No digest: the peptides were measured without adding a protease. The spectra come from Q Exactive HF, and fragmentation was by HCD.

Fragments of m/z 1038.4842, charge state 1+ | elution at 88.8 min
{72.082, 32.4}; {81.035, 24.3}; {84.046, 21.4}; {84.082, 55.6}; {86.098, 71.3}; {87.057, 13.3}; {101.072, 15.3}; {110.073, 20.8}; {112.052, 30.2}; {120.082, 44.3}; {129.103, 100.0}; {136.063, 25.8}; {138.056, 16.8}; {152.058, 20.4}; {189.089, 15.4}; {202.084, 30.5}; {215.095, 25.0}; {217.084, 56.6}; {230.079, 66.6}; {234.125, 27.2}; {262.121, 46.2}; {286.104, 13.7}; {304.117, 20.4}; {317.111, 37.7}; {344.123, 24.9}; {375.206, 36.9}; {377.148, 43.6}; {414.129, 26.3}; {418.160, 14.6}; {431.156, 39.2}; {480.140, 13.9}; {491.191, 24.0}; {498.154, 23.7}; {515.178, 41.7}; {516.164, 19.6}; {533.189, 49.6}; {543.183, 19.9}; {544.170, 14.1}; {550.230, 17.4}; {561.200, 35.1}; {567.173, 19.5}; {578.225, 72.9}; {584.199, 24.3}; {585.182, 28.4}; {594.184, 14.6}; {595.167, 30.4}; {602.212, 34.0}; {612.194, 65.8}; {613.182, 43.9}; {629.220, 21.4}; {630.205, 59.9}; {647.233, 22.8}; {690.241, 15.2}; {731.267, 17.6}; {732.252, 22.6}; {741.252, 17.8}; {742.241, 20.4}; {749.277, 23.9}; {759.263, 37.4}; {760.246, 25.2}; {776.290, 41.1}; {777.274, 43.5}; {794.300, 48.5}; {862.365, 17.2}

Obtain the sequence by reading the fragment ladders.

Precursor record: m/z 1038.4842 | charge 1+ | neutral mass 1037.477 Da.

b ions in order from the N-terminus, measured from a proton (1.007):
b2 217.084: +216.077 = a gap that could be C + L/I, or D + T, or E + S
b3 304.117: +87.033 = S
b4 418.160: +114.043 = N
b5 533.189: +115.029 = D
b6 647.233: +114.044 = N
b7 794.300: +147.067 = F
Spacing between the final b ion and MH+ minus water: 226.17 = a gap consistent with L/I + L/I

Together the steps give [gap 216.077]SNDNF[gap 226.17], with each open stretch written as its mass.

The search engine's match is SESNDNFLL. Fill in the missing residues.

SE weighs 216.075, for the gap of 216.077.
LL weighs 226.168, for the gap of 226.17.
Calculated mass 1037.467 Da; observed 1037.477 Da.

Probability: 99%
Labelled peaks: E-H2O immonium (84.046), L/I immonium (86.098), N immonium (87.057), F immonium (120.082), a2 (189.089), b2 (217.084), b3 (304.117), internal-SND (317.111), internal-NDN (344.123), internal-NFL (375.206), internal-DNF (377.148), b4 (418.160), internal-SNDN (431.156), internal-NDNF (491.191), b5-H2O (515.178), b5-NH3 (516.164), b5 (533.189), b6-H2O (629.220), b6-NH3 (630.205), b6 (647.233), b7-H2O (776.290), b7-NH3 (777.274), b7 (794.300)